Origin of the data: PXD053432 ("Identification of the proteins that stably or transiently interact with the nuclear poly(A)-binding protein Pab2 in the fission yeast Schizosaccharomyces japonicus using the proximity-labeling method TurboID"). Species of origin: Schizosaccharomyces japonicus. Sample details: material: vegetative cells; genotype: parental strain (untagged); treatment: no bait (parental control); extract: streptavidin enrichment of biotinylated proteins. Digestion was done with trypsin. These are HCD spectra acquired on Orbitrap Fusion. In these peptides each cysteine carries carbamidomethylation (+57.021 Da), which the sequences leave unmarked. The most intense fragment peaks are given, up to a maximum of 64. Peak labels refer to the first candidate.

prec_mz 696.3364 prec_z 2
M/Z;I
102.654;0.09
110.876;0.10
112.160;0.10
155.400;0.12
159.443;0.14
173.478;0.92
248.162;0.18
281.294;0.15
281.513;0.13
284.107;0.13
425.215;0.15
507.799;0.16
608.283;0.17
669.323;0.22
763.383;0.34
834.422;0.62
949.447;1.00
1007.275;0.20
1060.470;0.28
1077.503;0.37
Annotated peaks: 949.447: y9 | 834.422: y8 | 1077.503: y10 | 763.383: y7 | 1060.470: y10-NH3 | 248.162: y2 | 425.215: b5-H2O
Best hit: AAATQDASVDDVTK (90%)
Modified residues: none
Molecular formula: C56H94N16O25
Calculated mass: 1390.6576 Da
Intensity explained: 53%
Taxon: Schizosaccharomyces japonicus